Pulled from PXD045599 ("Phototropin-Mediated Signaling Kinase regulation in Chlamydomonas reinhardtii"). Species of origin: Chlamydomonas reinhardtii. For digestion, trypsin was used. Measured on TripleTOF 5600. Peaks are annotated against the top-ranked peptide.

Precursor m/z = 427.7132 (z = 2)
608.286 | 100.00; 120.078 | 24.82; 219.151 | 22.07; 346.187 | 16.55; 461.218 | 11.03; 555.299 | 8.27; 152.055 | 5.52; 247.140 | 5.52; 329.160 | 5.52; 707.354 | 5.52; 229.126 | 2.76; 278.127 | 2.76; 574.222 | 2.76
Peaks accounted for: y3 +GNR 346.19 | y4 +D 461.22 | y5 +F 608.29 | y6 +V 707.35 | y3-NH3 329.16 | a2 219.15
Shortlist: {"FVFDGNR": "99%"}
Modified residues: none | Molecular formula: C39H55N11O11 | Calculated monoisotopic mass: 853.4083 Da | Mass error: +4.2 ppm | Matched intensity: 75% | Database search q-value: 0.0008 | Measured neutral mass: 853.412 Da | Order taken from the database: G5-R7